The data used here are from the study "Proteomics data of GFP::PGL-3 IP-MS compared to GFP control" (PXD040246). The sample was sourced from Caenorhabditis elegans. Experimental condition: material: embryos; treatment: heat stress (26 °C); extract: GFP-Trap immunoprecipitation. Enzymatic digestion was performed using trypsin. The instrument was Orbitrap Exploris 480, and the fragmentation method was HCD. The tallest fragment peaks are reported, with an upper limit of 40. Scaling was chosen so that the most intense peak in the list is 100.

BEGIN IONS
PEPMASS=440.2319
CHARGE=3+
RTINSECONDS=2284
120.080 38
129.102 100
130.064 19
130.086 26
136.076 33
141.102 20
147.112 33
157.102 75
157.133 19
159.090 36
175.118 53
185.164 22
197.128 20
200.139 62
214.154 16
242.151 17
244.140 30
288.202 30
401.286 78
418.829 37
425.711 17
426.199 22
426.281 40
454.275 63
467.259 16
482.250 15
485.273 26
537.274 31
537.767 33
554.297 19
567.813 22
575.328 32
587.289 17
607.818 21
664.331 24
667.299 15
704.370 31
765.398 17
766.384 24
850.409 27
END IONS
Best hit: NLQLWEEMKK (prob. 90%)
Mods: none
Elemental formula: C59H95N15O17S
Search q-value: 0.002
Precursor neutral mass: 1317.674 Da
Residues the ladder does not order: N1-Q3, E6-K9
Marked peaks: 129.102 (y1-18), 130.086 (y1-17), 147.112 (y1), 159.090 (imm(W)), 200.139 (a2), 425.711 (y6^2), 482.250 (y7^2), 537.274 (y8-18^2), 537.767 (y8-17^2), 664.331 (y5), 766.384 (b6-18), 850.409 (y6)